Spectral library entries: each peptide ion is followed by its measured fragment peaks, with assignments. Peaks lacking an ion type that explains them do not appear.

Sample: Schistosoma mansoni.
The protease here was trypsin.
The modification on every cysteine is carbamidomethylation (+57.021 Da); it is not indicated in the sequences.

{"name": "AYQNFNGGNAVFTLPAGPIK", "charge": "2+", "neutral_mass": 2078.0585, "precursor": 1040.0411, "ions": [[147.11,6,"y(1)+"],[207.11,6,"a(2)+"],[235.11,5,"b(2)+"],[243.11,5,"int. QN"],[268.17,2,"int. GPI"],[292.13,2,"int. YQ"],[357.25,6,"y(3)+"],[390.18,2,"int. QNF"],[414.27,13,"y(4)+"],[436.26,7,"int. PAGPI"],[477.21,2,"b(4)+"],[485.31,3,"y(5)+"],[582.36,100,"y(6)+"],[624.28,3,"b(5)+"],[695.44,10,"y(7)+"],[796.49,14,"y(8)+"],[943.56,33,"y(9)+"],[1042.63,5,"y(10)+"],[1113.67,10,"y(11)+"],[1341.75,13,"y(14)+"],[1455.78,3,"y(15)+"]]}
Est. probability: 0.99

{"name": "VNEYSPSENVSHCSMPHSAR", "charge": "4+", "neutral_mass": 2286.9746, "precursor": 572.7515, "ions": [[175.12,11,"y(1)+"],[185.09,14,"int. SP"],[186.12,14,"a(2)+"],[197.09,21,"b(2)-NH3+"],[199.07,6,"int. SE-H2O"],[214.12,34,"b(2)+"],[216.10,11,"int. NE-CO"],[217.08,5,"int. SE"],[225.10,9,"int. SH"],[226.08,11,"int. NE-H2O"],[244.09,21,"int. NE"],[326.14,8,"b(3)-NH3+"],[333.19,17,"y(3)+"],[343.16,16,"b(3)+"],[407.16,7,"int. NEY"],[428.18,10,"int. PSEN"],[470.25,13,"y(4)+"],[527.25,5,"int. PSENV"],[567.30,100,"y(5)+"],[698.34,18,"y(6)+"],[785.37,42,"y(7)+"],[799.85,8,"y(14)++"],[945.40,75,"y(8)+"],[1082.47,33,"y(9)+"],[1169.49,70,"y(10)+"],[1382.61,6,"y(12)+"],[1695.73,7,"y(15)+"]]}
Est. probability: 0.99

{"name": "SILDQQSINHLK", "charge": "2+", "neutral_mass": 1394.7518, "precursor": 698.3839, "ions": [[101.07,7,"imm Q"],[110.07,4,"imm H"],[130.09,5,"y(1)-NH3+"],[147.11,8,"y(1)+"],[173.13,100,"a(2)+"],[201.12,55,"b(2)+"],[229.12,6,"int. LD"],[244.09,4,"int. DQ"],[251.15,7,"int. HL"],[252.11,5,"int. NH"],[260.20,7,"y(2)+"],[314.21,5,"b(3)+"],[357.18,6,"int. LDQ"],[365.19,6,"int. INH"],[397.26,11,"y(3)+"],[452.23,4,"int. SINH"],[494.27,5,"y(4)-NH3+"],[511.30,19,"y(4)+"],[624.38,9,"y(5)+"],[694.39,4,"y(6)-NH3+"],[711.42,36,"y(6)+"],[821.46,4,"y(7)-H2O+"],[822.45,20,"y(7)-NH3+"],[839.47,18,"y(7)+"],[950.51,20,"y(8)-NH3+"],[967.53,7,"y(8)+"],[1065.53,12,"y(9)-NH3+"],[1082.56,40,"y(9)+"],[1178.62,5,"y(10)-NH3+"],[1195.64,29,"y(10)+"]]}
Est. probability: 0.99

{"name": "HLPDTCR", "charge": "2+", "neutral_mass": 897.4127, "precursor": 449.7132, "ions": [[70.07,12,"imm P"],[74.06,3,"imm T"],[86.10,7,"imm L/I"],[110.07,36,"imm H"],[175.12,8,"y(1)+"],[223.16,68,"a(2)+"],[251.15,41,"b(2)+"],[262.09,1,"int. TC"],[318.12,1,"y(2)-NH3+"],[419.17,2,"y(3)-NH3+"],[436.20,35,"y(3)+"],[551.22,1,"y(4)+"],[631.25,5,"y(5)-NH3+"],[648.28,100,"y(5)+"],[761.37,2,"y(6)+"]]}
Est. probability: 0.99